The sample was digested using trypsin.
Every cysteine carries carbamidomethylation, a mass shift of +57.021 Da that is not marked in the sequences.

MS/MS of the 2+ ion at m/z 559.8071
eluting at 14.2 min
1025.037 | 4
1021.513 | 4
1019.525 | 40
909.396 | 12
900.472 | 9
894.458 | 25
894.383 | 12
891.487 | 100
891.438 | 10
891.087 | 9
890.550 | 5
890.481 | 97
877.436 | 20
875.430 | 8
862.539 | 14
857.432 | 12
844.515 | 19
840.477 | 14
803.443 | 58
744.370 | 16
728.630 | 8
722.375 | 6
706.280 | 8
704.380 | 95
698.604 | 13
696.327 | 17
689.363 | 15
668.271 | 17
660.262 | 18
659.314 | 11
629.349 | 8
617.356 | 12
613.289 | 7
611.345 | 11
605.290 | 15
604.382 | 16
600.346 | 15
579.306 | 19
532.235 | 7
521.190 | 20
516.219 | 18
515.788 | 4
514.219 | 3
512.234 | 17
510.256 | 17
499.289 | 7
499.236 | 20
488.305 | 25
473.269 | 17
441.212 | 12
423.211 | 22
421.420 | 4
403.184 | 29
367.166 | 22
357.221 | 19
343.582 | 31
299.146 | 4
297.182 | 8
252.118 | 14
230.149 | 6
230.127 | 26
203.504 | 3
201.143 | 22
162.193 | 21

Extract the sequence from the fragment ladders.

At charge 2+, a precursor m/z of 559.8071 gives a neutral mass of 1117.600 Da.

y series, read from the C-terminus, beginning at water plus a proton (19.018):
y? 488.305: +469.287 = an unresolved gap
y? 617.356: +129.051 = E
y? 704.380: +87.024 = S
y? 803.443: +99.063 = V
y? 890.481: +87.038 = S
y? 1019.525: +129.044 = E
From the end of the y ladder to the whole peptide (MH+): 99.08 = V

From these steps alone: VESVSE(469.287 Da).

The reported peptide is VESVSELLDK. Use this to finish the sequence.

LLDK accounts for the 469.287 gap (calc. 469.290).
Total: 1117.587 Da calculated, 1117.600 Da from the precursor.

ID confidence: secure
Peak annotations:
* 403.184 = internal ESVS
* 488.305 = y4
* 510.256 = y9(2+)
* 613.289 = b6-H2O
* 617.356 = y5
* 704.380 = y6
* 744.370 = b7
* 803.443 = y7
* 890.481 = y8
* 1019.525 = y9